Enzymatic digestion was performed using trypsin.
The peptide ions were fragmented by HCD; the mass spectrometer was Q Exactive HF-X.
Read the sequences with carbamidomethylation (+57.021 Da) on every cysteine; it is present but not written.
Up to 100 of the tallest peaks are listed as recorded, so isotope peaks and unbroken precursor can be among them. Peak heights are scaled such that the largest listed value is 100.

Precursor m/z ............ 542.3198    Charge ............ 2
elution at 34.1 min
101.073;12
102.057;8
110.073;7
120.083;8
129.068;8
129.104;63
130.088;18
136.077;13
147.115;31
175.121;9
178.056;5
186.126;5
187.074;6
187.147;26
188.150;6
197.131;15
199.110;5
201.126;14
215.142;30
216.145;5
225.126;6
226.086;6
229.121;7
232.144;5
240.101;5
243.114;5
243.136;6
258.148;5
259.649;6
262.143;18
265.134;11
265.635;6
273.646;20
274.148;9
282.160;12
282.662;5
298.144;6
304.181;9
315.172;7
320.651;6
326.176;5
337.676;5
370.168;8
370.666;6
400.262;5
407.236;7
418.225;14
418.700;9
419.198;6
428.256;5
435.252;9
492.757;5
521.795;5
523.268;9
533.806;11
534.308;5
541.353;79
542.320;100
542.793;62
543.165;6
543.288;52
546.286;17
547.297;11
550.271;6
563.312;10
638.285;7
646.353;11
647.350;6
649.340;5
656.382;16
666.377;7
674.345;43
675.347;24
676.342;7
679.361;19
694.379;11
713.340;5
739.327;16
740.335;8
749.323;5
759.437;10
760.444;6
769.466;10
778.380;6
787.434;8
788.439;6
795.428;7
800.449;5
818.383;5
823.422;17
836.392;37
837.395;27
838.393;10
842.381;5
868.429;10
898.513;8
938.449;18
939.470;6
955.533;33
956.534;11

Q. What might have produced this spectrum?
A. KGEIDPVIGR
Reliability: firm

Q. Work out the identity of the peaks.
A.
* 542.320 = precursor++
* 955.533 = y_9+
* 656.382 = y_6+
* 533.806 = precursor-NH3++
* 956.534 = y_9+ 13C
* 769.466 = y_7+
* 175.121 = y_1+
* 898.513 = y_8+
* 102.057 = E immonium
* 315.172 = b_3+
* 298.144 = b_3-NH3+
* 186.126 = b_2+
* 232.144 = y_2+
* 534.308 = precursor-NH3++ 13C
* 400.262 = a_4+
* 428.256 = b_4+

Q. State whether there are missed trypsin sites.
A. Cleavage did not occur after K1; the total is 1.

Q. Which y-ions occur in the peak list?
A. y1, y2, y6, y7, y8 and y9.